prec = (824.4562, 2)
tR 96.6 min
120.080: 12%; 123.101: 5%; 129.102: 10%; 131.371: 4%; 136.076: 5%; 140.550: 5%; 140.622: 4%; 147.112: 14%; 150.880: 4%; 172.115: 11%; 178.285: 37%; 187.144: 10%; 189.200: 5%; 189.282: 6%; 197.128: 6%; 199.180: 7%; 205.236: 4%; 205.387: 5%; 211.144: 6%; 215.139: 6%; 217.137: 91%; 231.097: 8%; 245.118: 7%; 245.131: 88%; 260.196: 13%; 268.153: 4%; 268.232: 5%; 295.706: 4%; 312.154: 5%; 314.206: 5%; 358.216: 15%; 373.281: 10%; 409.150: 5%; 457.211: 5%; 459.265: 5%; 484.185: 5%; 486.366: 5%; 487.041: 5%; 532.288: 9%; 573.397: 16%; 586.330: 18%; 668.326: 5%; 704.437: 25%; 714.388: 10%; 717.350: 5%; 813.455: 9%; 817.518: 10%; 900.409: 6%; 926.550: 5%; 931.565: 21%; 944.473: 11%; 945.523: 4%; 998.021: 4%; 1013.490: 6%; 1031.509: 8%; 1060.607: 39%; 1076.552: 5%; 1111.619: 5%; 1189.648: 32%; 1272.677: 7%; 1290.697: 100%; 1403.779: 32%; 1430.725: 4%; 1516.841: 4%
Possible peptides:
1) MLITEENLMSIIIK	near certain, 99%
Monoisotopic mass: 1646.8987 Da
Precursor mass error: -0.5 ppm
Matched intensity: 69%
Cleavages seen: 12 of 13
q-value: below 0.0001
Protein's organism: Homo sapiens
Precursor neutral mass: 1646.898 Da
Residues the ladder does not order: M1-L2
Peak labels: 129.102 y1-H2O, 147.112 y1, 187.144 internal-IT-CO, 197.128 internal-IT-H2O, 215.139 internal-IT, 217.137 a2, 231.097 internal-TE, 245.131 b2, 260.196 y2, 314.206 internal-SII, 358.216 b3, 373.281 y3, 459.265 b4, 486.366 y4, 573.397 y5, 704.437 y6, 717.350 b6, 817.518 y7, 931.565 y8, 944.473 b8, 1060.607 y9, 1189.648 y10, 1272.677 y11-H2O, 1290.697 y11, 1403.779 y12

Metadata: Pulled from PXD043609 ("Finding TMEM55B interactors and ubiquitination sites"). Taxon: Homo sapiens. The study asks how the lysosomal protein TMEM55B coordinates cellular responses to oxidative stress. GFP-tagged TMEM55B (wild type or the PPXY-motif mutant P66A) was immunoprecipitated from U2OS cells treated with or without sodium arsenite, and the interactors and ubiquitination sites of TMEM55B were identified by mass spectrometry. Recorded for this sample: strain: U2OS; material: cells; genotype: overexpression of TMEM55B-GFP; extract: GFP immunoprecipitation, gel bands. Proteins were cut into peptides with trypsin. Note that the data were acquired on Orbitrap Fusion Lumos with HCD fragmentation.